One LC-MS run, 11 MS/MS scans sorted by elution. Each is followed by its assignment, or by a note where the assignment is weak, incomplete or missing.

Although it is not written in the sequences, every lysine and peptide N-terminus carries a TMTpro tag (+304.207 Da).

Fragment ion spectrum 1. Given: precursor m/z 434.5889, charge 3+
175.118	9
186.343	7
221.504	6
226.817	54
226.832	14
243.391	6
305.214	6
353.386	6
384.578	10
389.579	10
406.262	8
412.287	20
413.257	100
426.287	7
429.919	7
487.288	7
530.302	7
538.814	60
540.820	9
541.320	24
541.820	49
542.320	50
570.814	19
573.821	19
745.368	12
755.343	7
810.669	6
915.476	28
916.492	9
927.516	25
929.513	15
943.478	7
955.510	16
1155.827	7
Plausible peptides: not identified

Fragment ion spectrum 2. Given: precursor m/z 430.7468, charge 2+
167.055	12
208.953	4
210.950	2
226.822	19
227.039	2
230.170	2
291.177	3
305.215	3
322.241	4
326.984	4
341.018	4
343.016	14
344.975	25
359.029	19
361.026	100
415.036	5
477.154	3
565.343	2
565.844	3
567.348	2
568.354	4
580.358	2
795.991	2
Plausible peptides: no reliable match

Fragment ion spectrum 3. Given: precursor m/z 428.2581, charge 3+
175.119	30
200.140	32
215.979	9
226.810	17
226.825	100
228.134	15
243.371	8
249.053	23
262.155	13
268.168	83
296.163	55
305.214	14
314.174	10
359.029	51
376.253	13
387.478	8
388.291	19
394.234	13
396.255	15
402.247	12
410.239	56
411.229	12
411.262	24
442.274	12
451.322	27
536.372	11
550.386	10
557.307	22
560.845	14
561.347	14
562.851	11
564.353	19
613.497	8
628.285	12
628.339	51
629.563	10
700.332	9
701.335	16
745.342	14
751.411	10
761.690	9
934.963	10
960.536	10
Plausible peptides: no confident match

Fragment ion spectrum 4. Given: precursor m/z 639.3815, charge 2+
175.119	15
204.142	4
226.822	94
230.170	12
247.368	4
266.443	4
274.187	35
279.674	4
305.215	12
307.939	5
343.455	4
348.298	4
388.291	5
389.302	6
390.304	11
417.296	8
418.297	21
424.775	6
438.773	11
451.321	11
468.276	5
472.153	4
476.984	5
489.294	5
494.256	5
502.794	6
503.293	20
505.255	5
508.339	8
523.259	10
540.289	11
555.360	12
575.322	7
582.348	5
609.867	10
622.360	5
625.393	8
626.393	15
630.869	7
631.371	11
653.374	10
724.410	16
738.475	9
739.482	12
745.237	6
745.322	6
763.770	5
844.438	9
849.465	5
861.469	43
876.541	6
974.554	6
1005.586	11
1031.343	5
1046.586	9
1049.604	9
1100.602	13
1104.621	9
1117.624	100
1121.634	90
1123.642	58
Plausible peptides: no peptide assigned

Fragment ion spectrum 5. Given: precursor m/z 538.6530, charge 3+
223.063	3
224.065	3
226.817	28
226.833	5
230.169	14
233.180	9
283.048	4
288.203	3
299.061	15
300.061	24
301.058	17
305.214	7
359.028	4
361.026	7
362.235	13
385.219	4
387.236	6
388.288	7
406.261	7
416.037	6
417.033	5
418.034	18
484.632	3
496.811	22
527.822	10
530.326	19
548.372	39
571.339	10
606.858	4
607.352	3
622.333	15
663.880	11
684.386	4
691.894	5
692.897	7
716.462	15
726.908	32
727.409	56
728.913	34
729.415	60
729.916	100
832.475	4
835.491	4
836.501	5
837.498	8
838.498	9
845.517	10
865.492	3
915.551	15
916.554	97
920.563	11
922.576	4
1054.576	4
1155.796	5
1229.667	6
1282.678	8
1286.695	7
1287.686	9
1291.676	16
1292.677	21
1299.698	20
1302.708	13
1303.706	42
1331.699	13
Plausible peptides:
1. TTDKSANLR 90%
Peaks accounted for:
223.063	3	n/a
224.065	3	n/a
226.817	28	n/a
226.833	5	n/a
230.169	14	n/a
233.180	9	n/a
283.048	4	n/a
288.203	3	y2
299.061	15	n/a
300.061	24	n/a
301.058	17	n/a
305.214	7	cleaved tag
359.028	4	n/a
361.026	7	n/a
362.235	13	n/a
385.219	4	y3-NH3
387.236	6	n/a
388.288	7	n/a
406.261	7	b1
416.037	6	n/a
417.033	5	n/a
418.034	18	n/a
484.632	3	n/a
496.811	22	y6^2
527.822	10	b4^2
530.326	19	n/a
548.372	39	n/a
571.339	10	b5^2
606.858	4	b6^2
607.352	3	n/a
622.333	15	b3
663.880	11	b7^2
684.386	4	n/a
691.894	5	n/a
692.897	7	n/a
716.462	15	n/a
726.908	32	n/a
727.409	56	n/a
728.913	34	n/a
729.415	60	n/a
729.916	100	n/a
832.475	4	n/a
835.491	4	n/a
836.501	5	n/a
837.498	8	n/a
838.498	9	n/a
845.517	10	n/a
865.492	3	n/a
915.551	15	n/a
916.554	97	n/a
920.563	11	n/a
922.576	4	n/a
1054.576	4	n/a
1155.796	5	n/a
1229.667	6	n/a
1282.678	8	n/a
1286.695	7	n/a
1287.686	9	n/a
1291.676	16	n/a
1292.677	21	n/a
1299.698	20	n/a
1302.708	13	n/a
1303.706	42	n/a
1331.699	13	n/a

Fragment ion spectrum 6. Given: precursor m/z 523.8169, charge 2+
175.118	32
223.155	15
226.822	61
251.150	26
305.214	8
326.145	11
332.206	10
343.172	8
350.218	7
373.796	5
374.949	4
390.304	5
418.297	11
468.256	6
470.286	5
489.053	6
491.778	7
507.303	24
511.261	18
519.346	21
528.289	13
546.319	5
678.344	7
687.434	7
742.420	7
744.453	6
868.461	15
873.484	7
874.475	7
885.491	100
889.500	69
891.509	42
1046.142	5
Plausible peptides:
1. LTPAGQR 80%
Peaks accounted for:
175.118	32	y1
223.155	15	n/a
226.822	61	n/a
251.150	26	n/a
305.214	8	cleaved tag
326.145	11	n/a
332.206	10	n/a
343.172	8	y3-NH3
350.218	7	n/a
373.796	5	n/a
374.949	4	n/a
390.304	5	a1
418.297	11	b1
468.256	6	n/a
470.286	5	n/a
489.053	6	n/a
491.778	7	n/a
507.303	24	n/a
511.261	18	y5-NH3
519.346	21	b2
528.289	13	y5
546.319	5	n/a
678.344	7	n/a
687.434	7	b4
742.420	7	n/a
744.453	6	b5
868.461	15	n/a
873.484	7	n/a
874.475	7	n/a
885.491	100	n/a
889.500	69	n/a
891.509	42	n/a
1046.142	5	n/a

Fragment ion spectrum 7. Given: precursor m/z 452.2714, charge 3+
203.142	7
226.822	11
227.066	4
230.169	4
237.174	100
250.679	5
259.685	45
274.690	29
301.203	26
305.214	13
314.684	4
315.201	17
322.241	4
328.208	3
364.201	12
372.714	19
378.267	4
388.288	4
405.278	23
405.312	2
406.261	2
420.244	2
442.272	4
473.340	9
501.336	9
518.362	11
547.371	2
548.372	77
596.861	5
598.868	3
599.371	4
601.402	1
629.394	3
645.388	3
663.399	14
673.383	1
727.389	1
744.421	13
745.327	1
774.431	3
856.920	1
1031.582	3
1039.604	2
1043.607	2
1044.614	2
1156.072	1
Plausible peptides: no peptide assigned

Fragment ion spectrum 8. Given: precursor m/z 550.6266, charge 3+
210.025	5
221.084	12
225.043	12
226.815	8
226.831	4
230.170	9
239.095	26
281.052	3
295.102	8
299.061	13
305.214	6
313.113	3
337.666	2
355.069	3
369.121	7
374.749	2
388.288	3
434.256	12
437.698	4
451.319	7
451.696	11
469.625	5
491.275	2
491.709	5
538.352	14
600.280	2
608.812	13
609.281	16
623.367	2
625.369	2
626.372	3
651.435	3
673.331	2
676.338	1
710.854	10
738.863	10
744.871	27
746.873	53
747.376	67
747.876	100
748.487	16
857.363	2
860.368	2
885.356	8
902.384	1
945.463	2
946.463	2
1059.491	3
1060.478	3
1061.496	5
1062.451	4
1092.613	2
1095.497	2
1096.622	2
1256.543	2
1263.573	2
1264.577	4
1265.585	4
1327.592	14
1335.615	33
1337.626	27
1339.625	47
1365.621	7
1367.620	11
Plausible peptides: no peptide assigned

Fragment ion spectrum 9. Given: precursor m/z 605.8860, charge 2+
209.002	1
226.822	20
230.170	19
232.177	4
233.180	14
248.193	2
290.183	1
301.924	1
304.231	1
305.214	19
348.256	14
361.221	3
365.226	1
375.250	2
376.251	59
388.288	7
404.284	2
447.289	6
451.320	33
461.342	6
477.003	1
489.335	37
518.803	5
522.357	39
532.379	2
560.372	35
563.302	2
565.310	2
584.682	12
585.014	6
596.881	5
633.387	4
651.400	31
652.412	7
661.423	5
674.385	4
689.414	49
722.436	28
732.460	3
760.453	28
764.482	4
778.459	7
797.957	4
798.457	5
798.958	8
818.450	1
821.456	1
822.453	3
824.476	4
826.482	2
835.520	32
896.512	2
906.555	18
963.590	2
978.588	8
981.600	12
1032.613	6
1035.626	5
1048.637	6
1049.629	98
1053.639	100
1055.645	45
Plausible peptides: none found

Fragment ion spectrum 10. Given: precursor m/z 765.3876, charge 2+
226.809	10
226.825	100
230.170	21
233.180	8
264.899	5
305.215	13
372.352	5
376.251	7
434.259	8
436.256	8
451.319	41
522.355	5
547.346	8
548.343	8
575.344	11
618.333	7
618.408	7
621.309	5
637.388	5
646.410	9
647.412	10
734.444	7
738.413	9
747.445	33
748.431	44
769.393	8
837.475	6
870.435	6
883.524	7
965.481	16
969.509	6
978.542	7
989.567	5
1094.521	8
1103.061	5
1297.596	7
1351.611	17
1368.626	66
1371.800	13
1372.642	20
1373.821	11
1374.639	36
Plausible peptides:
1. MEGFTVSNANR 85%
Peaks accounted for:
226.809	10	n/a
226.825	100	n/a
230.170	21	n/a
233.180	8	n/a
264.899	5	n/a
305.215	13	cleaved tag
372.352	5	n/a
376.251	7	n/a
434.259	8	n/a
436.256	8	b1
451.319	41	n/a
522.355	5	n/a
547.346	8	n/a
548.343	8	n/a
575.344	11	n/a
618.333	7	n/a
618.408	7	n/a
621.309	5	n/a
637.388	5	n/a
646.410	9	n/a
647.412	10	n/a
734.444	7	n/a
738.413	9	n/a
747.445	33	n/a
748.431	44	n/a
769.393	8	b4
837.475	6	n/a
870.435	6	b5
883.524	7	n/a
965.481	16	y9
969.509	6	b6
978.542	7	n/a
989.567	5	n/a
1094.521	8	y10
1103.061	5	n/a
1297.596	7	n/a
1351.611	17	n/a
1368.626	66	n/a
1371.800	13	n/a
1372.642	20	n/a
1373.821	11	n/a
1374.639	36	n/a

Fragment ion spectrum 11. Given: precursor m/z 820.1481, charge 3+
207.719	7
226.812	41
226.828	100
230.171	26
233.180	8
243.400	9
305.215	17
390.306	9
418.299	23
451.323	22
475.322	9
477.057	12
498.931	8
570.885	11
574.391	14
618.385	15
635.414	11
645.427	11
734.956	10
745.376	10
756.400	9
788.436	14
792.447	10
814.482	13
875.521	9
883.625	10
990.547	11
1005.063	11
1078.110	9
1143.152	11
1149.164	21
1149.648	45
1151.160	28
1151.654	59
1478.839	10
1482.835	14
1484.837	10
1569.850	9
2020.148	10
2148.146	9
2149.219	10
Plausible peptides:
1. LGVATEDEAQGSIKK 99%
Peaks accounted for:
207.719	7	n/a
226.812	41	n/a
226.828	100	n/a
230.171	26	n/a
233.180	8	n/a
243.400	9	n/a
305.215	17	cleaved tag
390.306	9	a1
418.299	23	b1
451.323	22	y1
475.322	9	b2
477.057	12	n/a
498.931	8	n/a
570.885	11	y5^2
574.391	14	b3
618.385	15	n/a
635.414	11	n/a
645.427	11	b4
734.956	10	y8^2
745.376	10	n/a
756.400	9	n/a
788.436	14	n/a
792.447	10	n/a
814.482	13	precursor-NH3^3
875.521	9	b6
883.625	10	y2
990.547	11	b7
1005.063	11	n/a
1078.110	9	n/a
1143.152	11	n/a
1149.164	21	n/a
1149.648	45	n/a
1151.160	28	n/a
1151.654	59	n/a
1478.839	10	n/a
1482.835	14	n/a
1484.837	10	n/a
1569.850	9	n/a
2020.148	10	n/a
2148.146	9	n/a
2149.219	10	n/a

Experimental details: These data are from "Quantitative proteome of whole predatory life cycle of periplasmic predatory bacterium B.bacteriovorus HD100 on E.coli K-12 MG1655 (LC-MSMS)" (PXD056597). The sample material stems from Bdellovibrio bacteriovorus HD100. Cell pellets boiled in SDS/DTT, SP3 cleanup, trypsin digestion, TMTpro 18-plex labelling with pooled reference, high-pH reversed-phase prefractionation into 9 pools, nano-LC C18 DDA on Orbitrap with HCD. Recorded for this sample: strain: HD100 and K-12 MG1655; material: cell pellet; genotype: wild type; medium: Ca/HEPES buffer. Proteolytic enzyme: trypsin. The mass spectrometer was Orbitrap Fusion Lumos.